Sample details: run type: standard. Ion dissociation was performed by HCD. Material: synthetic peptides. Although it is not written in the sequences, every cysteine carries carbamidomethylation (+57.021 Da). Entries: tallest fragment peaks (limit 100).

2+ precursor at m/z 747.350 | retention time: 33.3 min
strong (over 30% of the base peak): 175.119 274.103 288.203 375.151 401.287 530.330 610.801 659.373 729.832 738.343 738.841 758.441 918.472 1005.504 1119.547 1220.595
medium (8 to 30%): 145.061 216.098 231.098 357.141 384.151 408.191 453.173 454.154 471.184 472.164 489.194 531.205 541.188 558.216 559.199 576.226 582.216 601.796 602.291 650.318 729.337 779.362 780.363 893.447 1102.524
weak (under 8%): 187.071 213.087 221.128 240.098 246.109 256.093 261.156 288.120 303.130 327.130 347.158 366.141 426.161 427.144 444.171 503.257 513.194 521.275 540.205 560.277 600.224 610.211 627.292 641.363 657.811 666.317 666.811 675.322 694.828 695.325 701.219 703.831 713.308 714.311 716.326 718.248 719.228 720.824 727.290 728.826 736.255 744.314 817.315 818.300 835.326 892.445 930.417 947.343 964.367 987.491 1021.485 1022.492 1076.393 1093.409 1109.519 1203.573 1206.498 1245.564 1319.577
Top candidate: SGETNSCVEEIIR (confidence 99%)
Modified residues: only the fixed ones; Explained intensity: 79%; Bond coverage: 12 of 12; Residues whose order the peaks leave open: none
Matched peaks:
738.84: precursor-NH3 2+
1005.50: y8
918.47: y7
738.34: precursor-H2O 2+
659.37: y5
1119.55: y9
758.44: y6
274.10: b3
175.12: y1
288.20: y2
1220.60: y10
530.33: y4
610.80: y10 2+
375.15: b4
401.29: y3
471.18: b5-H2O
145.06: b2
489.19: b5
559.20: b6-NH3
576.23: b6
602.29: y10-NH3 2+
357.14: b4-H2O
601.80: y10-H2O 2+
472.16: b5-NH3
231.10: internal ET
558.22: b6-H2O
216.10: internal TN
1102.52: y9-NH3
835.33: b8
675.32: y11 2+
213.09: internal ET-H2O
736.26: b7
818.30: b8-NH3
1093.41: b10
1206.50: b11
1203.57: y10-NH3
964.37: b9
695.33: y12-NH3 2+
187.07: internal GE
718.25: b7-H2O
719.23: b7-NH3
987.49: y8-H2O
246.11: a3
817.32: b8-H2O
560.28: y9 2+
694.83: y12-H2O 2+
1319.58: b12
256.09: b3-H2O
666.81: y11-NH3 2+
303.13: internal TNS
288.12: internal GET
1076.39: b10-NH3
947.34: b9-NH3
503.26: y8 2+
703.83: y12 2+
641.36: y5-H2O
666.32: y11-H2O 2+
347.16: a4